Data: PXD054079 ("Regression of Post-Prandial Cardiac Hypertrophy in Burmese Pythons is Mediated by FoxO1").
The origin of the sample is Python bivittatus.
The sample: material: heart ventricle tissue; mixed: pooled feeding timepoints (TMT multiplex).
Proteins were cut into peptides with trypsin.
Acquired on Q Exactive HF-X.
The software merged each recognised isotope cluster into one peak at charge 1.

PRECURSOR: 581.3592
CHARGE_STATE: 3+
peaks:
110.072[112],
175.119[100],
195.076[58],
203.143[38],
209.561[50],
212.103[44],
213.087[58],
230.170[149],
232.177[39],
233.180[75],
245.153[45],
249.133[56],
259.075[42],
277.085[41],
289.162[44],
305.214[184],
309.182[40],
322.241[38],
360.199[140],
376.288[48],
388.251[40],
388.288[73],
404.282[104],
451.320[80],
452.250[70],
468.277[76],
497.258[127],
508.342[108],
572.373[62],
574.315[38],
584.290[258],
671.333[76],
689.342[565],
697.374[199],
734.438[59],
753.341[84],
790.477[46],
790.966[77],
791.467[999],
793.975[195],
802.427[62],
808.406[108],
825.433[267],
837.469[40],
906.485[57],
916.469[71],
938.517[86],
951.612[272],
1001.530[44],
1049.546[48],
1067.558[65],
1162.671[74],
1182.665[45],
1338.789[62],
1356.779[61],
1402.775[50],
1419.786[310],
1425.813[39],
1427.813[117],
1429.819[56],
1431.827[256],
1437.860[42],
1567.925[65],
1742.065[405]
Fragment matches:
305.214: cleaved tag
376.288: a1
404.282: b1
451.320: y1
508.342: y2
734.438: y4
906.485: y6
951.612: b3
1338.789: y7
1742.065: prec
Top candidate: [TMTpro]-VK[TMTpro]DGPEGK[TMTpro] - 99%
Chemical formula: C59[13C]21H135N13[15N]6O22
Precursor mass error: +0.1 ppm
Bond coverage: 6 of 7
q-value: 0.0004
Protein: Sterol carrier protein 2 (SCP2, A0A9F2WCJ2)
Protein positions: 457-464
Observed mass: 1741.056 Da
Order not fixed by the main ion series: P5-E6